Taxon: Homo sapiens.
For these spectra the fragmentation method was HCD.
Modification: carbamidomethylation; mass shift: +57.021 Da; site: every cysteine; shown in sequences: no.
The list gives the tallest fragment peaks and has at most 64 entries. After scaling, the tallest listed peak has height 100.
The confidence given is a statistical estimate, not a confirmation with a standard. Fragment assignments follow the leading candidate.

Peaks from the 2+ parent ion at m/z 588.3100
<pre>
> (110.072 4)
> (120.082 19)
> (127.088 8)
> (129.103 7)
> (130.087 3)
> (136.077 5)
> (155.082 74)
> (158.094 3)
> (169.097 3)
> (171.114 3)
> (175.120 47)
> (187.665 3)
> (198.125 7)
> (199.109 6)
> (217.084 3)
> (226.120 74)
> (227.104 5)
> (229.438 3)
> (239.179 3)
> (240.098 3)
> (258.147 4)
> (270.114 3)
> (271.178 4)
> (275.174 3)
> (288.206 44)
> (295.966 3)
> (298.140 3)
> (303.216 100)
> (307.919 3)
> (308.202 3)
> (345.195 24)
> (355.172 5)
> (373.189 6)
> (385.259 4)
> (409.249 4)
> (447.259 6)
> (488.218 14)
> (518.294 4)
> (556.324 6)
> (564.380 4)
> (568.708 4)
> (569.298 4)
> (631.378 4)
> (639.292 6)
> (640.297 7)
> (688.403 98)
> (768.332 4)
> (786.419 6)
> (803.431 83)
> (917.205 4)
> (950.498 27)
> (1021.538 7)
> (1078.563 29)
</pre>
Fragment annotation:
mz,ion
120.082,imm. F
127.088,a(2)
155.082,b(2)
158.094,y(1)-NH3
171.114,internal-GL
175.120,y(1)
198.125,a(3)
226.120,b(3)
271.178,y(2)-NH3
288.206,y(2)
345.195,a(4)
373.189,b(4)
488.218,b(5)
518.294,y(4)
631.378,y(5)
688.403,y(6)
803.431,y(7)
950.498,y(8)
1021.538,y(9)
1078.563,y(10)
Proposed sequence: PGAFN[Deamidated]GLTELR
How sure: firm
Modified residues: deamidation on N5; Bond coverage: 9 of 10; Source protein: Leucine-rich repeat-containing protein 15 (LRRC15, Q8TF66); Residues: 334-344; Neutral mass: 1174.605 Da